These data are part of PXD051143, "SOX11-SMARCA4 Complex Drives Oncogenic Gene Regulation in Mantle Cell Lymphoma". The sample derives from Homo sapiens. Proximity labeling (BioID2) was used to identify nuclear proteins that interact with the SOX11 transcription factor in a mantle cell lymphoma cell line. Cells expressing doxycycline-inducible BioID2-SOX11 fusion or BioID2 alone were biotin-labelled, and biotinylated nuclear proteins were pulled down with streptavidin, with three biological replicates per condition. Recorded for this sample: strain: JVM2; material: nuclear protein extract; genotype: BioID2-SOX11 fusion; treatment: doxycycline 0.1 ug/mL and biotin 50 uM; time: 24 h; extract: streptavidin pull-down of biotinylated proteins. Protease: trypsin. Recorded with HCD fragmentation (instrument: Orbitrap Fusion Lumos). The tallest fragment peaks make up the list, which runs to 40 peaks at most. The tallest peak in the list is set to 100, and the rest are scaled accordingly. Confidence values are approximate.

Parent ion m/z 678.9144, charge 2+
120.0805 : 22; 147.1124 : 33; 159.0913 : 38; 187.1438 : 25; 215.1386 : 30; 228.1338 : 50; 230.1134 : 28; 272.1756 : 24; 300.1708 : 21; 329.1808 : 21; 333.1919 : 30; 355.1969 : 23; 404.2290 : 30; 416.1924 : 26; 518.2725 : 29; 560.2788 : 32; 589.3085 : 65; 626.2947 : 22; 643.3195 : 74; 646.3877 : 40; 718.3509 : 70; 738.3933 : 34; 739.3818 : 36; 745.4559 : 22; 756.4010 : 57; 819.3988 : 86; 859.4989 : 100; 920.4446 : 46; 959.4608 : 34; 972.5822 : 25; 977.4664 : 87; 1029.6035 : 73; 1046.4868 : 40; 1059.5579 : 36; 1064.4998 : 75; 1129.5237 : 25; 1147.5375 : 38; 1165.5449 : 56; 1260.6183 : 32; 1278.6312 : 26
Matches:
1. LTLGINVTSIAVR (firm, 99%)
Calculated mass: 1355.8136 Da
Bond coverage: 6 of 12
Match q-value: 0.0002
Protein match: E3 ubiquitin-protein ligase MSL2 (MSL2, Q9HCI7)
Protein positions: 525-537
Protein's organism: Homo sapiens
Neutral mass: 1355.814 Da
Matched peaks:
* 646.3877 = y6
* 745.4559 = y7
* 859.4989 = y8
* 972.5822 = y9
* 1029.6035 = y10
* 215.1386 = b2
* 187.1438 = a2
Further peaks fit a co-eluting peptide: INTQWLLTSGTTEANAWK, charge 3, m/z 678.68; its peaks: y1 147.1124, b2 228.1338, b3 329.1808, y2 333.1919, y3 404.2290, y4 518.2725, y5 589.3085, b5 643.3195, y6 718.3509, b6 756.4010, y7 819.3988, y8 920.4446, y9 977.4664, y10 1064.4998, y11 1165.5449, y12 1278.6312